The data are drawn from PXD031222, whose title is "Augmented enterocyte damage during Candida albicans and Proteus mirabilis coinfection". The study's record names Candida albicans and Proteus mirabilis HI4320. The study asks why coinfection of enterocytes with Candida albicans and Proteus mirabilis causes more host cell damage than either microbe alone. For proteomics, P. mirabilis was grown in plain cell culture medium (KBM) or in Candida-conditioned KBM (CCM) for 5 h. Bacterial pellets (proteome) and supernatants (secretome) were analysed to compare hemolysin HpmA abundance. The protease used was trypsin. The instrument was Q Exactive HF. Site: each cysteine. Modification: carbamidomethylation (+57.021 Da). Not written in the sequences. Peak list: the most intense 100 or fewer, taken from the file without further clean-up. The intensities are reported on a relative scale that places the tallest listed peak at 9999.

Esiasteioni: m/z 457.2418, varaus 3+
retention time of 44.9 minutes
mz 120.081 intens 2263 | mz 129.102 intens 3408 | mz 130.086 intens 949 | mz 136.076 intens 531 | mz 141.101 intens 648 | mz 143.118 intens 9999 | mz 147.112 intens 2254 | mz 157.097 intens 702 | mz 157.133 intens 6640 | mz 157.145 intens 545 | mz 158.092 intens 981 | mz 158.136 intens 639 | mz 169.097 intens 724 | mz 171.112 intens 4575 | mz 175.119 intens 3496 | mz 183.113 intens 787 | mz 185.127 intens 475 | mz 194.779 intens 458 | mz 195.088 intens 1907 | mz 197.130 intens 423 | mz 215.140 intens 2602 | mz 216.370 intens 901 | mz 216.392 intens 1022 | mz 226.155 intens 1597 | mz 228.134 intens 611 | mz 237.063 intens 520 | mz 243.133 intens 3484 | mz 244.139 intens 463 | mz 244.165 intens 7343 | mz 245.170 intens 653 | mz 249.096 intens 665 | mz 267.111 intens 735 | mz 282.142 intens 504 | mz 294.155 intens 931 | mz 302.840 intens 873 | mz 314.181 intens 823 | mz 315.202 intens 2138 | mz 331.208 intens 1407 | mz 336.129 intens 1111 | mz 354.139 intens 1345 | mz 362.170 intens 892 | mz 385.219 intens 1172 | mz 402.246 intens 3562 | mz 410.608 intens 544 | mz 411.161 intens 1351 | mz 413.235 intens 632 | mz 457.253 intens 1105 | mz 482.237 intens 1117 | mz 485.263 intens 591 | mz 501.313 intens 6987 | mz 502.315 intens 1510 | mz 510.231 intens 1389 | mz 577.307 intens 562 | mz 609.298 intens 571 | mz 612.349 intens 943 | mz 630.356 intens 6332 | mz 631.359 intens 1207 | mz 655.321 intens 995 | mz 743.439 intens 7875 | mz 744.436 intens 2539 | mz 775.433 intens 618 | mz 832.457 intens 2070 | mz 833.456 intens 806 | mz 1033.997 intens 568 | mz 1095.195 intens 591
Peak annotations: 147.112 (y1 +K), 244.165 (y2 +P), 315.202 (y3 +A), 577.307 (y5 +FD), 775.433 (y7 +VV), 832.457 (y8 +G), 485.263 (y9²⁺ +H), 185.127 (b2 +AL), 129.102 (y1-H2O), 130.086 (y1-NH3), 226.155 (y2-H2O), 157.133 (a2), 294.155 (int(HGV)), 336.129 (int(SEH-H2O)), 354.139 (int(SEH)), 362.170 (int(VFD)), 411.161 (int(SEHG)), 120.081 (F immonium), 158.136 (a2 M+1), 245.170 (y2 M+1), 833.456 (y8 M+1)
Candidate sequences:
1. ALSEHGVVFDAPK: very high, 99%
Molecular formula: C62H96N16O19
Monoisotopic mass: 1368.7038 Da
Backbone bonds with an ion: 8 of 12
From protein: Dihydrolipoyl dehydrogenase (lpdA, B4F0Y6)
Organism: Proteus mirabilis
Order taken from the database: A1-L2, S3-E4, F9-D10
Probable co-eluting peptide: AVLEVAGVR, 2+, precursor 457.28. Ions: 171.112 (b2), 175.119 (y1), 331.208 (y3), 402.246 (y4), 501.313 (y5), 630.356 (y6), 743.439 (y7)